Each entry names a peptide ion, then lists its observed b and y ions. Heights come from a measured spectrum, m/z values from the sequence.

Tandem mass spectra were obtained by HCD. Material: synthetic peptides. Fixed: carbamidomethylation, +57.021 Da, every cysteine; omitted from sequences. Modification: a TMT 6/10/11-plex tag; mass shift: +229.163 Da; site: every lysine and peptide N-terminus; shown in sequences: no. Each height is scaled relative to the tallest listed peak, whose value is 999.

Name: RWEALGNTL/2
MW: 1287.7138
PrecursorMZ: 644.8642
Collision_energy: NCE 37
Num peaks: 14
132.10 190 y1
233.15 360 y2
386.27 170 b1
386.72 270 b4²⁺
443.26 160 b5²⁺
471.77 230 b6²⁺
528.79 999 b7²⁺
572.35 50 b2
579.32 500 b8²⁺
701.39 190 b3
772.43 180 b4
885.51 120 b5
942.54 220 b6
1056.58 270 b7

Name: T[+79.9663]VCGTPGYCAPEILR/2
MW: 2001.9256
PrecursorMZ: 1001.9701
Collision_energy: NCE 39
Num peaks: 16
175.12 999 y1
288.20 130 y2
401.29 380 y3
411.18 410 b1
510.25 60 b2
588.30 70 y10²⁺
627.38 450 y5
698.42 230 y6
727.30 60 b4
858.45 200 y7
1021.51 90 y8
1078.54 100 y9
1175.59 819 y10
1276.64 70 y11
1333.66 160 y12
1592.76 130 y14

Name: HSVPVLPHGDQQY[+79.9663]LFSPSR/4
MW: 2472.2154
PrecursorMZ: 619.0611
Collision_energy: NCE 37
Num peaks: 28
175.12 360 y1
180.11 60 y3²⁺
184.12 120 b1²⁺
227.63 250 b2²⁺
262.15 50 y2
277.17 70 b3²⁺
325.69 50 b4²⁺
359.20 599 y3
367.23 420 b1
375.23 50 b5²⁺
446.24 879 y4
454.26 849 b2
548.83 50 b8²⁺
553.33 929 b3
577.34 80 b9²⁺
593.30 999 y5
634.85 130 b10²⁺
698.88 260 b11²⁺
706.39 400 y6
749.45 190 b5
757.82 160 y12²⁺
762.91 400 b12²⁺
806.35 190 y13²⁺
862.53 290 b6
884.42 120 b13²⁺
949.42 130 y7
1320.56 30 y10
1377.58 80 y11

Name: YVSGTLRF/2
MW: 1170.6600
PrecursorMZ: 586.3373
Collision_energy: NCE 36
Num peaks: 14
166.09 100 y1
322.19 50 y2
393.23 410 b1
435.27 50 y3
492.30 260 b2
503.80 340 b7²⁺
536.32 20 y4
579.33 190 b3
593.34 90 y5
636.36 410 b4
680.37 240 y6
737.40 999 b5
779.44 450 y7
850.49 330 b6

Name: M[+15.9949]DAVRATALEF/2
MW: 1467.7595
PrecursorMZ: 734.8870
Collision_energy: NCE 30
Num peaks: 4
492.23 400 b2
587.83 200 b9²⁺
652.35 999 b10²⁺
977.54 400 y9

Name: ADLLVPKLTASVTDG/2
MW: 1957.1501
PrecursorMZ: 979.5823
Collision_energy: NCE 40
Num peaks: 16
191.07 10 y2
292.11 30 y3
301.21 150 b1
416.23 999 b2
529.32 619 b3
598.39 190 b7²⁺
642.40 819 b4
654.94 100 b8²⁺
705.46 120 b9²⁺
740.98 90 b10²⁺
741.47 490 b5
784.49 110 b11²⁺
942.07 10 b14²⁺
1120.64 10 y9
1217.69 120 y10
1316.76 10 y11

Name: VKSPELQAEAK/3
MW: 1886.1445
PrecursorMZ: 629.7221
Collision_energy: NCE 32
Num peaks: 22
329.24 81 b1
343.75 81 b2²⁺
376.28 216 y1
387.27 162 b3²⁺
447.31 378 y2
500.32 702 b5²⁺
556.86 486 b6²⁺
576.36 405 y3
620.89 999 b7²⁺
647.39 621 y4
656.41 459 b8²⁺
686.50 27 b2
720.93 378 b9²⁺
756.45 135 b10²⁺
773.53 27 b3
775.45 243 y5
779.96 135 y10²⁺
888.54 162 y6
999.62 81 b5
1112.71 81 b6
1114.63 108 y8
1201.66 27 y9

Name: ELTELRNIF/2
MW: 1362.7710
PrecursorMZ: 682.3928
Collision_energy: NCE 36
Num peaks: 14
166.09 260 y1
279.17 50 y2
359.21 410 b1
472.30 300 b2
486.29 519 b6²⁺
543.31 529 b7²⁺
573.34 240 b3
599.85 420 b8²⁺
662.40 699 y5
702.39 999 b4
791.44 70 y6
815.47 240 b5
892.49 160 y7
1005.57 410 y8

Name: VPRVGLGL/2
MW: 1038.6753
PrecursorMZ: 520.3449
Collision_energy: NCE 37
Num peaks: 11
132.10 120 y1
189.12 410 y2
302.21 40 y3
329.24 739 b1
341.23 40 b4²⁺
369.74 50 b5²⁺
426.29 80 b2
454.80 160 b7²⁺
458.30 30 y5
614.40 30 y6
711.45 999 y7

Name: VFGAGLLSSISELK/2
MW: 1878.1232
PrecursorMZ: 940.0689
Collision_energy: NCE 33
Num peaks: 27
329.24 999 b1
376.28 749 y1
476.31 480 b2
489.36 500 y2
533.33 280 b3
604.37 390 b4
618.40 170 y3
661.39 310 b5
705.43 480 y4
774.47 480 b6
775.95 40 y13²⁺
818.52 170 y5
887.56 390 b7
905.55 290 y6
974.59 190 b8
992.58 410 y7
1061.62 90 b9
1105.67 280 y8
1174.70 100 b10
1218.75 70 y9
1261.74 40 b11
1275.77 210 y10
1346.81 80 y11
1390.78 110 b12
1403.83 170 y12
1503.86 70 b13
1550.90 250 y13